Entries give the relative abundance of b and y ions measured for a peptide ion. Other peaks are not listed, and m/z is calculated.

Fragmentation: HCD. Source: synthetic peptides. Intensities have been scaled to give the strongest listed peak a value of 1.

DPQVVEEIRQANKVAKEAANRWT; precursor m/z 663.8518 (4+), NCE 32
mz=120.0655 | int=0.080 | annotation=y1; mz=213.0870 | int=0.180 | annotation=b2; mz=341.1456 | int=0.260 | annotation=b3; mz=440.2140 | int=0.150 | annotation=b4
mz=488.2540 | int=0.070 | annotation=y8^2+; mz=523.7725 | int=0.050 | annotation=y9^2+; mz=539.2824 | int=0.030 | annotation=b5; mz=573.3067 | int=0.050 | annotation=y10^2+
mz=576.2889 | int=0.050 | annotation=y4; mz=581.6518 | int=0.020 | annotation=y15^3+; mz=619.3465 | int=0.170 | annotation=y16^3+; mz=637.3542 | int=0.040 | annotation=y11^2+
mz=645.6813 | int=0.010 | annotation=b17^3+; mz=647.3260 | int=0.090 | annotation=y5; mz=662.3607 | int=0.090 | annotation=y17^3+; mz=669.3604 | int=0.040 | annotation=b18^3+
mz=694.3757 | int=0.030 | annotation=y12^2+; mz=705.3749 | int=0.280 | annotation=y18^3+; mz=718.3631 | int=0.160 | annotation=y6; mz=729.8942 | int=0.020 | annotation=y13^2+
mz=738.3977 | int=1.000 | annotation=y19^3+; mz=771.4205 | int=0.710 | annotation=y20^3+; mz=793.9235 | int=0.020 | annotation=y14^2+; mz=814.1067 | int=0.290 | annotation=y21^3+
mz=846.4576 | int=0.030 | annotation=y22^3+; mz=847.4057 | int=0.230 | annotation=y7; mz=975.5007 | int=0.070 | annotation=y8; mz=1046.5377 | int=0.120 | annotation=y9
mz=1057.5587 | int=0.020 | annotation=y18^2+; mz=1107.0929 | int=0.020 | annotation=y19^2+; mz=1145.6062 | int=0.020 | annotation=y10

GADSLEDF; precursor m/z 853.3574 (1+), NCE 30
mz=129.0659 | int=0.290 | annotation=b2; mz=166.0863 | int=0.500 | annotation=y1; mz=244.0928 | int=0.460 | annotation=b3; mz=281.1132 | int=0.310 | annotation=y2
mz=331.1248 | int=1.000 | annotation=b4; mz=444.2089 | int=0.440 | annotation=b5; mz=573.2515 | int=0.150 | annotation=b6

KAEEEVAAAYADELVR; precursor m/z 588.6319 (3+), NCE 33
mz=175.1190 | int=0.210 | annotation=y1; mz=200.1394 | int=0.020 | annotation=b2; mz=274.1874 | int=0.130 | annotation=y2; mz=329.1819 | int=0.030 | annotation=b3
mz=343.6714 | int=0.050 | annotation=b6^2+; mz=379.1900 | int=0.170 | annotation=b7^2+; mz=387.2714 | int=0.190 | annotation=y3; mz=414.7085 | int=0.120 | annotation=b8^2+
mz=433.2243 | int=0.090 | annotation=y7^2+; mz=450.2271 | int=0.050 | annotation=b9^2+; mz=458.2245 | int=0.030 | annotation=b4; mz=516.3140 | int=0.400 | annotation=y4
mz=587.2672 | int=0.190 | annotation=b5; mz=589.3142 | int=0.100 | annotation=y11^2+; mz=631.3409 | int=0.850 | annotation=y5; mz=686.3356 | int=0.330 | annotation=b6
mz=702.3781 | int=1.000 | annotation=y6; mz=757.3727 | int=0.440 | annotation=b7; mz=828.4098 | int=0.430 | annotation=b8; mz=865.4414 | int=0.550 | annotation=y7
mz=899.4469 | int=0.470 | annotation=b9; mz=936.4785 | int=0.210 | annotation=y8; mz=1007.5156 | int=0.090 | annotation=y9; mz=1062.5103 | int=0.050 | annotation=b10
mz=1078.5527 | int=0.030 | annotation=y10

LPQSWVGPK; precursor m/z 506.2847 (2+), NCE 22
mz=211.1441 | int=0.060 | annotation=b2; mz=301.1870 | int=0.030 | annotation=y3; mz=339.2027 | int=0.010 | annotation=b3; mz=401.2163 | int=0.060 | annotation=y7^2+
mz=449.7427 | int=1.000 | annotation=y8^2+; mz=673.3668 | int=0.050 | annotation=y6; mz=801.4254 | int=0.090 | annotation=y7; mz=898.4781 | int=0.030 | annotation=y8

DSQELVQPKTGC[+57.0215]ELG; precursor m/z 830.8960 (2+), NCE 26
mz=189.1234 | int=0.060 | annotation=y2; mz=203.0663 | int=0.030 | annotation=b2; mz=331.1248 | int=0.090 | annotation=b3; mz=460.1674 | int=0.430 | annotation=b4
mz=573.2515 | int=0.420 | annotation=b5; mz=636.2657 | int=0.030 | annotation=y6; mz=672.3199 | int=0.360 | annotation=b6; mz=736.8380 | int=0.060 | annotation=b13^2+
mz=764.3607 | int=0.060 | annotation=y7; mz=793.3799 | int=0.030 | annotation=b14^2+; mz=800.3785 | int=0.100 | annotation=b7; mz=861.4135 | int=1.000 | annotation=y8
mz=897.4312 | int=0.030 | annotation=b8; mz=989.4720 | int=0.220 | annotation=y9; mz=1088.5405 | int=0.290 | annotation=y10; mz=1126.5739 | int=0.020 | annotation=b10
mz=1183.5953 | int=0.010 | annotation=b11; mz=1201.6245 | int=0.110 | annotation=y11; mz=1330.6671 | int=0.060 | annotation=y12; mz=1343.6260 | int=0.010 | annotation=b12
mz=1472.6686 | int=0.030 | annotation=b13

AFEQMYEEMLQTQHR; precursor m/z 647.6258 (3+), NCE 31
mz=175.1190 | int=0.340 | annotation=y1; mz=219.1128 | int=0.920 | annotation=b2; mz=312.1779 | int=0.360 | annotation=y2; mz=335.1750 | int=0.020 | annotation=y5^2+
mz=348.1554 | int=0.150 | annotation=b3; mz=391.7170 | int=0.040 | annotation=y6^2+; mz=440.2365 | int=0.290 | annotation=y3; mz=457.2373 | int=0.140 | annotation=y7^2+
mz=476.2140 | int=0.040 | annotation=b4; mz=521.7585 | int=0.200 | annotation=y8^2+; mz=541.2841 | int=0.840 | annotation=y4; mz=586.2798 | int=0.360 | annotation=y9^2+
mz=607.2545 | int=0.040 | annotation=b5; mz=667.8115 | int=0.690 | annotation=y10^2+; mz=669.3427 | int=1.000 | annotation=y5; mz=733.3318 | int=0.530 | annotation=y11^2+
mz=782.4268 | int=0.850 | annotation=y6; mz=797.3610 | int=0.320 | annotation=y12^2+; mz=861.8823 | int=0.490 | annotation=y13^2+; mz=913.4672 | int=0.570 | annotation=y7
mz=935.4166 | int=0.080 | annotation=y14^2+; mz=1042.5099 | int=0.510 | annotation=y8; mz=1171.5525 | int=0.450 | annotation=y9; mz=1334.6157 | int=0.330 | annotation=y10
mz=1465.6562 | int=0.120 | annotation=y11

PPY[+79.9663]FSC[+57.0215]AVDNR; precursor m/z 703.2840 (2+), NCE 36
mz=175.1190 | int=0.490 | annotation=y1; mz=195.1128 | int=0.030 | annotation=b2; mz=289.1619 | int=1.000 | annotation=y2; mz=404.1888 | int=0.140 | annotation=y3
mz=438.1425 | int=0.080 | annotation=b3; mz=574.2944 | int=0.090 | annotation=y5; mz=585.2109 | int=0.080 | annotation=b4; mz=654.7576 | int=0.520 | annotation=y10^2+
mz=734.3250 | int=0.150 | annotation=y6; mz=821.3571 | int=0.250 | annotation=y7; mz=832.2736 | int=0.020 | annotation=b6; mz=903.3107 | int=0.080 | annotation=b7
mz=968.4254 | int=0.360 | annotation=y8; mz=1117.4060 | int=0.150 | annotation=b9; mz=1211.4551 | int=0.210 | annotation=y9; mz=1308.5078 | int=0.180 | annotation=y10